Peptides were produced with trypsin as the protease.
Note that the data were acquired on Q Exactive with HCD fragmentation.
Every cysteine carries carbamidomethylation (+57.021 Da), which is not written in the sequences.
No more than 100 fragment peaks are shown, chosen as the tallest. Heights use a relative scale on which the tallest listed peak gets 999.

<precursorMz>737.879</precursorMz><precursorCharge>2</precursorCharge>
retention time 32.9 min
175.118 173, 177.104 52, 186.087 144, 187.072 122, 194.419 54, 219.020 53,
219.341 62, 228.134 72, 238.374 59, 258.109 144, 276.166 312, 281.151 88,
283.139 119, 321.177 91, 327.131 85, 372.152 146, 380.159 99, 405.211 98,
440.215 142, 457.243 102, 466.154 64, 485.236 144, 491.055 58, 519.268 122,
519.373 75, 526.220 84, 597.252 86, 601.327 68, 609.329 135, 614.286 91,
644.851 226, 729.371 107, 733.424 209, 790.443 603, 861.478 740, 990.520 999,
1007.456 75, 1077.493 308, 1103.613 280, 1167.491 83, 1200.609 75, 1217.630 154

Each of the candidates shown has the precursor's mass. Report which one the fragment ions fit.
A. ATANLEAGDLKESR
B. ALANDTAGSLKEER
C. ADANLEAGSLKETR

C, which is ADANLEAGSLKETR. Matching b and y ions: 1 for A, 3 for B and 16 for C.

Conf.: high
Peak identities:
990.52 → y9+
861.48 → y8+
790.44 → y7+
276.17 → y2+
1103.61 → y10+
644.85 → y12++
733.42 → y6+
175.12 → y1+
1217.63 → y11+
372.15 → b4+
485.24 → b5+
186.09 → int. AN
258.11 → b3+
609.33 → y11++
187.07 → b2+
729.37 → precursor-NH3++
457.24 → a5+
405.21 → y3+
614.29 → b6+
597.25 → b6-NH3+
1200.61 → y11-NH3+
228.13 → int. NL